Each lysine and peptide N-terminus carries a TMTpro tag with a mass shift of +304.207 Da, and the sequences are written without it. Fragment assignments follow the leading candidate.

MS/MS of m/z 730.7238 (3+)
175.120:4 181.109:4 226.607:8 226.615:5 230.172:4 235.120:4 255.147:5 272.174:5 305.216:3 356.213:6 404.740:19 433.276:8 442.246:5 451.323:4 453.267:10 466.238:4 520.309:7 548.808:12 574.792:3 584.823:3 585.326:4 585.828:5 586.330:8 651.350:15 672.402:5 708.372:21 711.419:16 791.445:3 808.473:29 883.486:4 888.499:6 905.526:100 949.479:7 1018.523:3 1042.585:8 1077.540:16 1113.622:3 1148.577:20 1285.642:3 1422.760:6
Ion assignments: 905.526 -> y8, 808.473 -> y7, 708.372 -> b4, 1148.577 -> b9, 404.740 -> y7++, 711.419 -> y6, 1077.540 -> b8, 651.350 -> b3, 548.808 -> y10-NH3++, 453.267 -> y8++, 1042.585 -> y9, 433.276 -> b1, 520.309 -> b2, 949.479 -> b7, 888.499 -> y8-NH3, 356.213 -> y6++, 255.147 -> y2-NH3, 272.174 -> y2, 175.120 -> y1, 235.120 -> int HP, 305.216 -> cleaved tag, 791.445 -> y7-NH3, 1113.622 -> y10, 1285.642 -> b10
Proposed sequence: QSMGPSGQAHPPPQTLPR
Conf.: 99%
Modifications: only the fixed ones | Chemical formula: C88[13C]7H153N27[15N]2O28S | Theoretical neutral mass: 2189.1336 Da | Error: +7.3 ppm | Explained intensity: 81% | Backbone bonds with an ion: 12 of 17 | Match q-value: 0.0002 | Stretches of unproven order: P5-G7, P13-L16

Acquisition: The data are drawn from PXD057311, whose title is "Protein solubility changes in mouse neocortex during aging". Sample origin: Mus musculus. Experimental condition: run type: fraction series; material: neocortex; fraction: basic pH fraction 54. Enzymatic digestion was performed using trypsin. For these measurements the instrument was Orbitrap Exploris 480 and fragmentation was done by HCD.